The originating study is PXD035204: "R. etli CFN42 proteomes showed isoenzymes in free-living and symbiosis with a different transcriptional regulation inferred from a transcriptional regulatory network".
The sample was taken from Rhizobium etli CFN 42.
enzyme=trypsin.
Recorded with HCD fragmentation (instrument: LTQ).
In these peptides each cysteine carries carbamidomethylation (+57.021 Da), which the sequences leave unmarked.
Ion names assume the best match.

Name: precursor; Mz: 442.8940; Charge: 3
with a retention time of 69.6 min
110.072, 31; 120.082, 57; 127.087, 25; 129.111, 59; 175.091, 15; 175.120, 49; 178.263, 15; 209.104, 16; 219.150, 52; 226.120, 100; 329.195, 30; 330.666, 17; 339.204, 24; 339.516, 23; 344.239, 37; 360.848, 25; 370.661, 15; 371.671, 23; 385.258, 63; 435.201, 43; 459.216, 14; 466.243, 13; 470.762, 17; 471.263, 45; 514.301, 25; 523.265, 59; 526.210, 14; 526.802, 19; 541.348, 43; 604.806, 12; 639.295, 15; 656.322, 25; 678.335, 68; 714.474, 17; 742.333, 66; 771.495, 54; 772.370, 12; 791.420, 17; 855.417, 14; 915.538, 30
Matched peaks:
| m/z | ion |
|---|---|
| 175.12 | y_1 +R |
| 459.22 | y_3 +HM[Oxidation] |
| 742.33 | y_6 +PAD |
| 371.67 | y_6^2 |
| 855.42 | y_7 +I |
| 360.85 | y_9^3 +PQ |
| 678.34 | y_6-CH4SO |
| 791.42 | y_7-CH4SO |
| 219.15 | a_2 |
| 339.20 | int. PQI |
| 110.07 | immonium H |
| 120.08 | immonium F |
ID: VFPQIPADHM[Oxidation]R
Match confidence: 90%
Could also be: none
Modifications: oxidation on M10; Monoisotopic mass: 1325.6550 Da; Explained intensity: 34%; Backbone bonds with an ion: 5 of 10; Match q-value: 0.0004; From protein: Probable beta-alanine-pyruvate aminotransferase protein (RHE_PF00434, Q2JYL2); Taxon: Rhizobium etli; Neutral mass: 1325.660 Da; Order not fixed by the main ion series: V1-F2, P3-Q4, P6-D8, H9-M10